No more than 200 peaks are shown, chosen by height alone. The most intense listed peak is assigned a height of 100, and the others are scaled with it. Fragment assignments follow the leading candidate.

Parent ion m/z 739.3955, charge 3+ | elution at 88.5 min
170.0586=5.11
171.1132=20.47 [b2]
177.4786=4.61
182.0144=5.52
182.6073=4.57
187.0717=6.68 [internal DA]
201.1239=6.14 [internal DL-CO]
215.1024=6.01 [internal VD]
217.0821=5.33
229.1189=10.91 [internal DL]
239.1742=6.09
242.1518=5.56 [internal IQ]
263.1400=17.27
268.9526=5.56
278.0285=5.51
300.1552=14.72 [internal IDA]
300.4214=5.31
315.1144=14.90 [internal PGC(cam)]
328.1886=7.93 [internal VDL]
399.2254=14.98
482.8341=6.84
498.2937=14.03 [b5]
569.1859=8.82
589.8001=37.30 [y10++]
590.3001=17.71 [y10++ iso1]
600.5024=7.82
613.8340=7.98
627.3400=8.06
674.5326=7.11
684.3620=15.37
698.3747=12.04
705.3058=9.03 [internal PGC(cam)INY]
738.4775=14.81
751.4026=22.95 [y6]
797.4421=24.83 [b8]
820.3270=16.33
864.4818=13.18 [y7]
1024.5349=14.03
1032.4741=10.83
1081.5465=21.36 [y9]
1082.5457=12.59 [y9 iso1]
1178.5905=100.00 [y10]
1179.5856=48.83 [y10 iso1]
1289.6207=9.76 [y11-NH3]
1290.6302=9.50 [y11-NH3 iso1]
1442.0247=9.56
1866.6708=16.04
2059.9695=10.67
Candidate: AVVDLIDAIQPGC(cam)INYDLVK
Confidence: 0.90
Runners-up: none
PTMs: carbamidomethylation on C13
Monoisotopic mass: 2215.1559 Da
Share of listed intensity explained: 64%
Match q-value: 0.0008
Observed mass: 2215.165 Da
Termini: one end was not made by the enzyme

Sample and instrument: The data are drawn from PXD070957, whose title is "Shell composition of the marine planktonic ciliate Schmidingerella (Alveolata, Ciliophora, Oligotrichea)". Recorded for this sample: organism: Schmidingerella; strain: SPMC 176; material: shells; medium: artificial seawater with f/2 medium, fed Heterocapsa triquetra and Isochrysis galbana; extract: proteinase K then trypsin digest. Peptides were generated by digestion with trypsin. For these measurements the instrument was Q Exactive and fragmentation was done by HCD.